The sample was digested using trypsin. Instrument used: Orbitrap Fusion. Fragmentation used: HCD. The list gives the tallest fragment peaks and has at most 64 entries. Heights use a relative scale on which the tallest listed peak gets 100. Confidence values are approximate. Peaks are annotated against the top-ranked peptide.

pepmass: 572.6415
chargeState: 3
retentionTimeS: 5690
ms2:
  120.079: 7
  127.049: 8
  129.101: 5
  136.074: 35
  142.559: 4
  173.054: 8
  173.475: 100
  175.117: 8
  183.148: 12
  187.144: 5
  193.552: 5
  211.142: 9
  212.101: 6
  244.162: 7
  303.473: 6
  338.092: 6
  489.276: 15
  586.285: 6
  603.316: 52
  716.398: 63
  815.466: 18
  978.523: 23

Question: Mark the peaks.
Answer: 175.117 y1; 489.276 y4; 603.316 y5; 716.398 y6; 815.466 y7; 978.523 y8; 173.054 b2; 586.285 y5-NH3; 183.148 internal PL-CO; 211.142 internal PL; 212.101 internal NP; 136.074 imm(Y)

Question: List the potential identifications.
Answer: GDNPLLQYVINNSLR
Match confidence: 99%

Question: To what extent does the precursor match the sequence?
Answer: Theory gives m/z 572.6407; the error is then +1.4 ppm.

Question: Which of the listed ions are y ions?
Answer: y1, y4, y5, y6, y7 and y8.

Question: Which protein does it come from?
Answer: Catechol O-methyltransferase domain-containing protein 1 (H4Q32_009019, A0ABQ8M448), residues 45 to 59.